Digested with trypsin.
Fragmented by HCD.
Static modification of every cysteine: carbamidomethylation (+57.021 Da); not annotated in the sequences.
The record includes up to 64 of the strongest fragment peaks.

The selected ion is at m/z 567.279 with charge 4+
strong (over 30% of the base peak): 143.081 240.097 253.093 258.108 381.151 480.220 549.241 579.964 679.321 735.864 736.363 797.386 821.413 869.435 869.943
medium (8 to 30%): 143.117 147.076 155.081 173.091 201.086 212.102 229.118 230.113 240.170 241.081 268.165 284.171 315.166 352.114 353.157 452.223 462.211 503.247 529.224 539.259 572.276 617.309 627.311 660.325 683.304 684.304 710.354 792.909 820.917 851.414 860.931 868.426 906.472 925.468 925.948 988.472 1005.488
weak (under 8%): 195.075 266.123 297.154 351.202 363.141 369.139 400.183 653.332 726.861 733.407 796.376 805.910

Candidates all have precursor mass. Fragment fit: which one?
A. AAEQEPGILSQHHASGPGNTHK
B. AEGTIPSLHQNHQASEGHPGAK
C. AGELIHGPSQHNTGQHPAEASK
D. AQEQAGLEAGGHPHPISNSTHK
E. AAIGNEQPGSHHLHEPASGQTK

A fits best. Ion types: b and y; matched: 17 for A, 3 for B, 1 for C, 3 for D and 1 for E.

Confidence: 99%
What each peak is: 143.081 [b2], 212.102 [GPG internal], 268.165 [PGI internal], 284.171 [y2], 353.157 [SQH internal], 400.183 [b4], 503.247 [y10^2], 529.224 [b5], 539.259 [y5-NH3], 579.964 [y17^3], 653.332 [y6], 679.321 [y13^2], 683.304 [b7], 710.354 [y7], 735.864 [y14^2], 736.363 [y14^2 iso1], 796.376 [b8], 797.386 [y8], 820.917 [y16^2], 821.413 [y16^2 iso1], 860.931 [y17-NH3^2], 868.426 [y9], 869.435 [y17^2], 869.943 [y17^2 iso1], 1005.488 [y10]